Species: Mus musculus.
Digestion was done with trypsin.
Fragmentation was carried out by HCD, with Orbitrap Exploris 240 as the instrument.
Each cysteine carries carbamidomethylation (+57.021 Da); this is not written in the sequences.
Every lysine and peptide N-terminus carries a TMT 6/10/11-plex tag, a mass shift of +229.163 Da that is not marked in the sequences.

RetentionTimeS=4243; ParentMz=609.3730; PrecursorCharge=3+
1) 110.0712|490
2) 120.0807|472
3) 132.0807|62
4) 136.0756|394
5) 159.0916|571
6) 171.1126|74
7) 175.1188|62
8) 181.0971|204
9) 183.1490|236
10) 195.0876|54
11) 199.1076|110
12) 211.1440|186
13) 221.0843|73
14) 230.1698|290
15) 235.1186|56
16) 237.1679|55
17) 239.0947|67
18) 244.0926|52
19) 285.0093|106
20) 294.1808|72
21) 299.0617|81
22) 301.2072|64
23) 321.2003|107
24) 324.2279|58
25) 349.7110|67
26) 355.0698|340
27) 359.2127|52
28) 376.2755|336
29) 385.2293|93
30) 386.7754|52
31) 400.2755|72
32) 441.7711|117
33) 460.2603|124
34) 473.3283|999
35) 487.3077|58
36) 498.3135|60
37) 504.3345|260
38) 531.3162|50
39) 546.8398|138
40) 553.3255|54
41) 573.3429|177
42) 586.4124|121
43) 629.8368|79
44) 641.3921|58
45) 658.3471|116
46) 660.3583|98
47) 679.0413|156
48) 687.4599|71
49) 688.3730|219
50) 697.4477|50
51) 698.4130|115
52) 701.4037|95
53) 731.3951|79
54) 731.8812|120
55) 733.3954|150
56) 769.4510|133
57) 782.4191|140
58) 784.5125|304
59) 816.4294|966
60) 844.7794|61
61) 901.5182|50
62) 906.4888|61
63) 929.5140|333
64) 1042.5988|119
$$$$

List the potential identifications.
#1 ETLQDLLPTLPK	99%

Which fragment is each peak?
ion	m/z
y2+	473.3283
b5+	816.4294
y1+	376.2755
b6+	929.5140
y5+	784.5125
intact tag	230.1698
b3+	573.3429
b2+	460.2603
y3+	586.4124
b7+	1042.5988
b4+	701.4037
y4+	687.4599
int LLP	324.2279
y2++	237.1679
b1+	359.2127
a6+	901.5182
Probably mixed in: AVMEALREEGFPIRPHYFWPLLAGHQK (6+), giving b2+ 400.2755, y2+ 504.3345, b3+ 531.3162, y3+ 641.3921, b4+ 660.3583, y4+ 698.4130, b5+ 731.3951, y5+ 769.4510